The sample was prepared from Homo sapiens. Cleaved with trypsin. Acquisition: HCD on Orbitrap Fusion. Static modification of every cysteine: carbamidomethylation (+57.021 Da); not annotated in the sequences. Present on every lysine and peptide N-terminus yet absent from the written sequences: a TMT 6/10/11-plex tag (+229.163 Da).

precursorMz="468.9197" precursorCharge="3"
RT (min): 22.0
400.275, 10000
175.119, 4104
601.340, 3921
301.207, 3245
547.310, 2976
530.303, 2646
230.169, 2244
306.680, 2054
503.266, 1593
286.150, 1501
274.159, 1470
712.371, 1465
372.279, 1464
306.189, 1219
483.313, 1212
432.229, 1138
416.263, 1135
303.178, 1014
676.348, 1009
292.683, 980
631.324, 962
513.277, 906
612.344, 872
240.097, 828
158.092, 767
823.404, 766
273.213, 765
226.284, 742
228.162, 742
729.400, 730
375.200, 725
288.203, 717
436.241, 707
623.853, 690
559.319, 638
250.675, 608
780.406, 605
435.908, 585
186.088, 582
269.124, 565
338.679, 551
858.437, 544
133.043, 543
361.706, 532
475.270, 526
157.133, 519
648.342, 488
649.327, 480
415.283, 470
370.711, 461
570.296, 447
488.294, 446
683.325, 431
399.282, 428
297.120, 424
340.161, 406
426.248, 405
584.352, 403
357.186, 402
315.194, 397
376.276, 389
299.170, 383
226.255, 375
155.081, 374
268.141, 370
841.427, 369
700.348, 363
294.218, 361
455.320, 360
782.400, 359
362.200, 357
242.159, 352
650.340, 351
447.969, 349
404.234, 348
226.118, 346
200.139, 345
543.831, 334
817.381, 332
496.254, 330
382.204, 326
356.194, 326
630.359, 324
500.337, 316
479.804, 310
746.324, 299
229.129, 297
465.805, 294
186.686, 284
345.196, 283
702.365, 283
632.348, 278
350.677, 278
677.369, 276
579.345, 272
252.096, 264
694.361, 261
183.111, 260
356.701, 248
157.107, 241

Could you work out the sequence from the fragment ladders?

A neutral mass of 1403.737 Da follows from the precursor at m/z 468.9197 with charge 3+.

Start at 19.018 (water plus a proton) and follow the y series from the C-terminus:
y1 175.119: +156.101 = R
y2 303.178: +128.059 = Q
y3 416.263: +113.085 = L/I
y4 530.303: +114.040 = N
y5 601.340: +71.037 = A
y6 729.400: +128.060 = Q
y7 858.437: +129.037 = E
Between the last y ion and the whole peptide (MH+): 546.31 = a gap (residues unknown)

Series: b; read from: N-terminus; start: a proton (1.007):
b1 301.207: +300.200 = A with the terminal +229.16
b2 400.275: +99.068 = V
b3 547.310: +147.035 = M(+15.99)
b4 676.348: +129.038 = E

AVM[+15.9949]EQANLQR, calculated mass 1403.739 Da, is the peptide that was matched. The mass differences alone cannot distinguish L from I.

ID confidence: almost certain
Marked peaks: 157.107 (y1-H2O) | 158.092 (y1-NH3) | 175.119 (y1) | 186.088 (int(AN)) | 230.169 (intact tag) | 273.213 (a1) | 286.150 (y2-NH3) | 299.170 (int(ANL)) | 301.207 (b1) | 303.178 (y2) | 356.194 (int(NLQ)) | 372.279 (a2) | 400.275 (b2) | 416.263 (y3) | 483.313 (b3-CH4SO) | 513.277 (y4-NH3) | 530.303 (y4) | 547.310 (b3) | 601.340 (y5) | 676.348 (b4) | 712.371 (y6-NH3) | 729.400 (y6) | 858.437 (y7)